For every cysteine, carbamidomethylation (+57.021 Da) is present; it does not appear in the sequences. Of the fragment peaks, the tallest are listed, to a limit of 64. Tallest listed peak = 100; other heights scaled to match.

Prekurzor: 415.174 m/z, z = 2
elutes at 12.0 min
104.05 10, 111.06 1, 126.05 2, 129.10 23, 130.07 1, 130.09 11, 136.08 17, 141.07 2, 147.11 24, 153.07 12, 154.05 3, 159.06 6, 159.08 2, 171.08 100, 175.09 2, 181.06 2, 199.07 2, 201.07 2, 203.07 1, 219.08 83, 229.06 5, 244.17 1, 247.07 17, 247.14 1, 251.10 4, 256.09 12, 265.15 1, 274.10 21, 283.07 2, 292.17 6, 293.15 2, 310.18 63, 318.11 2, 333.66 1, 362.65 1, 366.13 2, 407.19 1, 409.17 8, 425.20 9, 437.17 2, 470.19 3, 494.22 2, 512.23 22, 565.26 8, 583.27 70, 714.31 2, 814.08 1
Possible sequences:
* DMASN(deam)YK 99%
Explained intensity: 73%
Backbone bonds with an ion: 6 of 6
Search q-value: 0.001
Source protein: Myoglobin (MB, P02144)
Residues: 142-148
Species: Homo sapiens
Precursor neutral mass: 828.333 Da
Residues the ladder does not order: none
Peak annotations:
imm(M)	104.05
y1-H2O	129.10
y1-NH3	130.09
imm(Y)	136.08
internal AS-H2O	141.07
y1	147.11
internal AS	159.08
internal SN(deam)	203.07
a2	219.08
b2-H2O	229.06
b2	247.07
internal ASN(deam)-H2O	256.09
internal ASN(deam)	274.10
y2-H2O	292.17
y2-NH3	293.15
y2	310.18
b3	318.11
internal SN(deam)Y	366.13
y3-H2O	407.19
y3	425.20
internal ASN(deam)Y	437.17
y4-H2O	494.22
y4	512.23
y5-H2O	565.26
y5	583.27
y6	714.31

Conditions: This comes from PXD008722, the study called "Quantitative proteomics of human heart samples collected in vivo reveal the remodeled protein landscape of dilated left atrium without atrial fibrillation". organism=Homo sapiens. Sample details: material: right atrium biopsy; clinical group: mitral valve regurgitation; fraction: 5. The protein sample was treated with trypsin for digestion. Setup: Q Exactive, HCD.